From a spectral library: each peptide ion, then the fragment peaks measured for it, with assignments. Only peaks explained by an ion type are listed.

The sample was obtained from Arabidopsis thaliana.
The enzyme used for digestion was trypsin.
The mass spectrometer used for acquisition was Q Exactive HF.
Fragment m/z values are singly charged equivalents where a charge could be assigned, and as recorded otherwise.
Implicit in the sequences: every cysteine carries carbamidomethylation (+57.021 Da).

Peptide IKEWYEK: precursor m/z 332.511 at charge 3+
```text
86.097 <100> imm L/I
882.435 <79> y6
865.409 <48> y6-NH3
129.102 <45> y1-H2O
84.081 <42> imm K-NH3
258.144 <20> y2-H2O
147.113 <20> y1
754.340 <17> y5
136.076 <17> imm Y
439.219 <15> y3
130.086 <13> y1-NH3
625.298 <13> y4
276.155 <12> y2
736.330 <8> y5-H2O
995.517 <6> parent
102.055 <5> imm E
159.092 <5> imm W
293.113 <3> int. YE
444.223 <3> int. KEW
316.128 <2> int. EW
371.230 <2> b3
432.715 <2> y6-H2O++
298.118 <2> int. EW-H2O
242.185 <2> b2
220.112 <2> y3++
479.190 <2> int. EWY
101.107 <2> imm K
84.045 <2> imm E-H2O
607.284 <2> y4-H2O
```
Probability correct: 0.90

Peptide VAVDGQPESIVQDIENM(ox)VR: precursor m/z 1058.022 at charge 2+
```text
1545.755 <100> y13
1481.757 <34> y13-CH4SO
1119.545 <21> y9
570.288 <15> b6
1020.476 <15> y8
1319.660 <11> y11
892.418 <9> y7
171.113 <8> b2
400.182 <8> int. VDGQ
301.114 <8> int. DGQ
664.308 <7> y5
777.391 <7> y6
1232.626 <6> y10
535.264 <6> y4
1055.548 <6> y9-CH4SO
385.208 <6> b4
553.264 <5> b6-NH3
270.181 <5> b3
1655.819 <5> y14-H2O
1255.668 <4> y11-CH4SO
542.294 <4> a6
956.479 <4> y8-CH4SO
1528.732 <4> y13-NH3
1448.704 <3> y12
175.119 <3> y1
526.283 <3> int. PESIV
227.103 <3> int. PE
343.161 <3> int. VQD
186.087 <2> int. GQ
286.139 <2> int. AVD
978.487 <2> b10-H2O
552.275 <2> b6-H2O
215.103 <2> int. VD
427.217 <2> int. PESI
1168.635 <2> y10-CH4SO
1527.743 <2> y13-H2O
442.230 <2> b5
314.133 <2> int. PES
600.312 <2> y5-CH4SO
421.222 <1> y3
764.872 <1> y13-NH3++
796.390 <1> b8
272.123 <1> int. VDG
274.188 <1> y2
654.344 <1> int. PESIVQ
764.379 <1> y13-H2O++
713.398 <1> y6-CH4SO
1003.455 <1> y8-NH3
355.162 <1> int. QPE
865.411 <1> b9-H2O
1095.568 <1> b11
996.502 <1> b10
```
Probability correct: 0.99